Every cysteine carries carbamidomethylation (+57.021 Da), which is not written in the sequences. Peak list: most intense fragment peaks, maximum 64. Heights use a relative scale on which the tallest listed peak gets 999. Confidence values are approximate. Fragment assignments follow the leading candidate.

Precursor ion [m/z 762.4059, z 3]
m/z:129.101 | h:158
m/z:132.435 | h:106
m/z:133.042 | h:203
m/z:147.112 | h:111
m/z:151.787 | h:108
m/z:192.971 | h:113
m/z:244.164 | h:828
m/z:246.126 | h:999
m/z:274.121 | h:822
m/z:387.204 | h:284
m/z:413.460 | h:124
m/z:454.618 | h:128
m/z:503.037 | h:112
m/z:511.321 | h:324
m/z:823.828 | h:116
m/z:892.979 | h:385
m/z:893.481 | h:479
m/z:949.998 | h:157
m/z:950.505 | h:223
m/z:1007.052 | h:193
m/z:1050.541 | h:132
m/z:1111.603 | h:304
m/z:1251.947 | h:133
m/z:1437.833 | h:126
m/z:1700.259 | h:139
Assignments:
| m/z | ion |
|---|---|
| 246.126 | a2 |
| 244.164 | y2 |
| 274.121 | b2 |
| 893.481 | y16^2+ 13C |
| 892.979 | y16^2+ |
| 511.321 | y5 |
| 1111.603 | y10 |
| 387.204 | b3 |
| 950.505 | y17^2+ 13C |
| 133.042 | a1 |
| 129.101 | y1-H2O |
| 949.998 | y17^2+ |
| 147.112 | y1 |
Candidate sequences:
#1 CLINPTEAFKPNEFLPGIPK [0.90]
Modified residues: only the fixed ones
Molecular formula: C106H165N25O29S
Calculated mass: 2284.1926 Da
Species: Caenorhabditis elegans
Residues whose order the peaks leave open: C1-L2, P5-K10, P11-L15, P16-I18

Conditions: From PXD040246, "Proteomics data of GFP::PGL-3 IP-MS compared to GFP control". The material is from Caenorhabditis elegans. Recorded for this sample: material: embryos; treatment: heat stress (26 °C); extract: GFP-Trap immunoprecipitation. Enzyme used for proteolysis: trypsin. MS/MS on Orbitrap Exploris 480, fragmentation by HCD.